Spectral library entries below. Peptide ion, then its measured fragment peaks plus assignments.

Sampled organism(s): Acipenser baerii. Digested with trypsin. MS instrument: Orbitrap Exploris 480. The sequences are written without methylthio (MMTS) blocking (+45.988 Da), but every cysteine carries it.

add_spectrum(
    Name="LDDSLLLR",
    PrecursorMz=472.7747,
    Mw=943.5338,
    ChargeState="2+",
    msms=[(101.071, 6), (104.053, 19), (110.071, 16), (112.078, 33), (120.081, 44), (129.097, 30), (130.079, 18), (136.076, 14), (141.101, 5), (143.118, 58), (147.113, 29), (171.113, 41), (173.132, 4), (175.120, 24, "y1"), (183.121, 18), (185.164, 23), (199.182, 6), (201.123, 29, "a2"), (211.143, 6), (213.161, 10), (225.160, 8), (229.118, 14, "b2"), (242.152, 7), (255.145, 35), (260.197, 9), (272.171, 13), (274.119, 9), (284.198, 24), (288.203, 5, "y2"), (293.158, 5), (306.168, 12), (314.694, 9), (316.149, 5, "a3"), (342.165, 7), (363.679, 15), (390.178, 8), (399.671, 9), (401.289, 8, "y3"), (408.682, 7), (446.204, 10), (455.217, 14), (514.377, 11, "y4"), (560.323, 100), (601.404, 33, "y5"), (628.372, 25), (659.393, 79), (716.438, 68, "y6"), (772.473, 31), (813.450, 8, "y7-H2O"), (831.460, 73, "y7"), (872.529, 13), (926.427, 29)]
)
ID confidence: firm, 99%

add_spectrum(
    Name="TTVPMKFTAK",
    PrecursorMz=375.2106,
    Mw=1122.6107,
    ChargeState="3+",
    msms=[(101.088, 5), (104.053, 15, "imm. M"), (105.420, 2), (110.071, 100), (112.076, 2), (116.868, 2), (120.081, 8, "imm. F"), (129.102, 72, "y1-H2O"), (138.066, 2), (147.111, 63, "y1"), (157.124, 15), (159.075, 2), (173.128, 36), (175.095, 10), (183.113, 3), (185.110, 9), (201.119, 18), (203.102, 6, "b2"), (212.118, 3), (218.152, 4, "y2"), (222.114, 2), (225.100, 2), (229.099, 3), (242.129, 3), (257.140, 24), (259.163, 80), (271.144, 12), (272.171, 6), (278.153, 17), (285.134, 46), (306.160, 6), (310.178, 3), (317.251, 2), (319.197, 3, "y3"), (324.145, 13), (334.155, 15), (357.096, 10), (402.726, 4, "y7-H2O++"), (435.235, 5), (453.206, 30), (457.288, 5), (464.234, 7), (466.266, 9, "y4"), (471.214, 38), (509.230, 10), (514.256, 8), (526.256, 21), (594.361, 13, "y5"), (602.251, 12), (611.298, 20), (725.398, 13, "y6"), (731.360, 6), (822.454, 34, "y7"), (822.459, 16)]
)
ID confidence: firm, 99%

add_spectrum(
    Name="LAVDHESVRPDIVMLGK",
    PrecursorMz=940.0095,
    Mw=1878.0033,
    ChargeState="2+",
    msms=[(110.071, 4, "imm. H"), (129.101, 4, "y1-H2O"), (147.113, 3, "y1"), (157.117, 2), (175.118, 1), (185.129, 4, "b2"), (204.135, 7, "y2"), (234.145, 2), (267.116, 7), (317.218, 5, "y3"), (331.198, 10), (340.131, 6), (402.233, 4), (448.261, 5, "y4"), (517.269, 3), (604.290, 4), (732.351, 5), (831.420, 5), (1031.521, 3), (1128.641, 5), (1214.689, 5, "y11"), (1219.612, 10, "b11"), (1332.702, 4, "b12"), (1343.745, 5, "y12"), (1431.758, 18, "b13"), (1431.765, 5), (1480.793, 9, "y13"), (1562.803, 19, "b14"), (1562.815, 5), (1675.887, 7, "b15"), (1860.986, 6), (1879.004, 100, "parent")]
)
ID confidence: firm, 99%

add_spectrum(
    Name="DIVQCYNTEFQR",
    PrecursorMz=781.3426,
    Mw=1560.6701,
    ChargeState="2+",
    msms=[(101.071, 19, "imm. Q"), (104.053, 5), (117.102, 11), (120.080, 7, "imm. F"), (129.094, 16), (136.075, 13, "imm. Y"), (141.084, 5), (147.113, 6), (155.094, 8), (159.104, 15), (175.119, 49, "y1"), (183.108, 16), (201.124, 81, "a2"), (207.112, 6), (219.128, 28), (229.117, 56, "b2"), (282.163, 9), (493.214, 19), (589.366, 11), (680.339, 17, "y5"), (763.382, 22), (794.376, 39, "y6"), (957.437, 48, "y7"), (995.551, 9), (1018.548, 27), (1064.483, 9), (1096.588, 14), (1106.438, 100, "y8"), (1163.562, 14), (1216.485, 15, "y9-H2O"), (1217.475, 28, "y9-NH3"), (1234.497, 69, "y9"), (1317.627, 11), (1333.570, 18, "y10"), (2112.118, 35)]
)
ID confidence: firm, 99%

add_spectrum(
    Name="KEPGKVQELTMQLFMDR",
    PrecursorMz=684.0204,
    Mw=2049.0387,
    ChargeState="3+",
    msms=[(101.077, 24), (104.053, 4, "imm. M"), (110.071, 12), (115.086, 3), (120.081, 20, "imm. F"), (129.101, 100), (136.076, 24), (149.045, 5), (159.091, 13), (167.087, 3), (169.124, 8), (175.119, 19, "y1"), (183.149, 4), (186.115, 8), (197.128, 7), (213.126, 5), (217.135, 3), (221.087, 12), (225.043, 7), (228.135, 5, "internal VQ"), (240.136, 40, "b2-H2O"), (254.149, 3), (258.136, 14), (260.105, 3, "internal MQ"), (293.204, 9), (299.062, 5), (313.187, 23), (333.192, 12), (341.026, 23), (355.070, 26), (359.028, 24), (367.273, 3), (382.246, 11, "internal PGKV"), (395.263, 7), (400.987, 4), (412.256, 5), (421.187, 9, "y3"), (429.089, 35), (469.359, 20), (493.280, 6), (565.339, 21), (568.255, 32, "y4"), (639.349, 10, "internal PGKVQE"), (657.395, 9), (662.839, 10), (681.340, 40, "y5"), (733.372, 7), (752.436, 13), (792.371, 10, "y6-NH3"), (809.399, 38, "y6"), (853.479, 9), (939.529, 10), (940.437, 35, "y7"), (1036.585, 86), (1036.589, 10), (1041.487, 48, "y8"), (1154.580, 23, "y9"), (1228.593, 25), (1283.614, 23, "y10"), (1411.676, 29, "y11"), (1510.747, 15, "y12"), (1774.890, 18, "y15-H2O"), (1792.910, 72, "y15"), (1903.960, 14, "y16-H2O")]
)
ID confidence: firm, 99%